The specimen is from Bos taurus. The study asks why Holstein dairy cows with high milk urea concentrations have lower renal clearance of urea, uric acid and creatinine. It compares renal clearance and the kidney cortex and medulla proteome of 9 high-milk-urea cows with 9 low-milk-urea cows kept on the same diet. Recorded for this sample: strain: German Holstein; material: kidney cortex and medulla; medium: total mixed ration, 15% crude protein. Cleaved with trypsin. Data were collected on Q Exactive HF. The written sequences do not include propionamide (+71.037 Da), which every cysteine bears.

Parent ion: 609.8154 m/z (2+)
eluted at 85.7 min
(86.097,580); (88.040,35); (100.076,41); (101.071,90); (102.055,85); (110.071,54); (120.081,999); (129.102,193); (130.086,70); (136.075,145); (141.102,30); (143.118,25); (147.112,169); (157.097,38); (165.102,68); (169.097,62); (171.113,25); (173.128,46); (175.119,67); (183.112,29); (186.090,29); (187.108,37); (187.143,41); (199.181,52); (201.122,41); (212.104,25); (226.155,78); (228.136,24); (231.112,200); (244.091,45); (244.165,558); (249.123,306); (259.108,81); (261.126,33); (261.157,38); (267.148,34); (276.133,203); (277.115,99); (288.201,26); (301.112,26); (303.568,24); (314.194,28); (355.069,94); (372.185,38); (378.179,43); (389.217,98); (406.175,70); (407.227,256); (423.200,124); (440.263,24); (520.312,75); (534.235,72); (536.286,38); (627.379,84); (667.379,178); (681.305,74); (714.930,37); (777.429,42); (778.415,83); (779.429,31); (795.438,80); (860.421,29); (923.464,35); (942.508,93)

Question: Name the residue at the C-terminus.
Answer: The residue is lysine (K).

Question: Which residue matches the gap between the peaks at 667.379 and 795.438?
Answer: The separation is 128.059, consistent with glutamine (Q) at residue mass 128.059.

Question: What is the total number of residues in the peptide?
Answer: Length: 9 residues.

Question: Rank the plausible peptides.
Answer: EFFQFLYPK
Conf.: near certain
Next best: nothing close

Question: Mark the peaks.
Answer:
86.097,imm(L/I)
101.071,imm(Q)
102.055,a1
120.081,imm(F)
129.102,y1-H2O
130.086,y1-NH3
136.075,imm(Y)
147.112,y1
226.155,y2-H2O
244.165,y2
249.123,a2
259.108,b2-H2O
261.157,internal FL
276.133,internal FQ
277.115,b2
389.217,y3-H2O
406.175,b3-H2O
407.227,y3
423.200,internal FFQ
520.312,y4
534.235,b4-H2O
536.286,internal FQFL
667.379,y5
681.305,b5-H2O
778.415,y6-NH3
795.438,y6
942.508,y7

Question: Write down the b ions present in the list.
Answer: b2.